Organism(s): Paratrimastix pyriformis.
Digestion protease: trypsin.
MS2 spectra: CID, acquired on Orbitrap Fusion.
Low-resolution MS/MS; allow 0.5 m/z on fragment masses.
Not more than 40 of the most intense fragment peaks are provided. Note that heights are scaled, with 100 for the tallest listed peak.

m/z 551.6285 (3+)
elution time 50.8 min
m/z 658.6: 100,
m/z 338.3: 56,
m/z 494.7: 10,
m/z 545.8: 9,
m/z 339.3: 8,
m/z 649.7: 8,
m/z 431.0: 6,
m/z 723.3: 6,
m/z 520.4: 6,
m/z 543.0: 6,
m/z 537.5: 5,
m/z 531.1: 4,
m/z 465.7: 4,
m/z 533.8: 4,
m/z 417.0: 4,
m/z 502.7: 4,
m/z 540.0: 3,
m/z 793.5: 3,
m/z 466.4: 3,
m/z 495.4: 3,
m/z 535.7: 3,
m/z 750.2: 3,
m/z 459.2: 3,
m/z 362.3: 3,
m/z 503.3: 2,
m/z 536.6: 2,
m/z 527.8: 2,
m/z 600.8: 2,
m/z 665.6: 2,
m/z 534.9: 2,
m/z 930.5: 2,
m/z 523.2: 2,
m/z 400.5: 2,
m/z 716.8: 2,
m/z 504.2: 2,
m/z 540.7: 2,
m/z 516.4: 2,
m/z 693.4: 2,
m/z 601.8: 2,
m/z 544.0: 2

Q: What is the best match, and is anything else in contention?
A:
1. (+229.16)-VAHADHGALVDYR, probability 99%

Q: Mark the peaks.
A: 658.6 (b11^2) | 338.3 (y2) | 494.7 (b8^2) | 545.8 (precursor-H2O^3) | 649.7 (b11-H2O^2) | 431.0 (b6^2) | 537.5 (b3) | 793.5 (y7) | 459.2 (b7^2) | 600.8 (b10^2) | 665.6 (y5) | 930.5 (y8)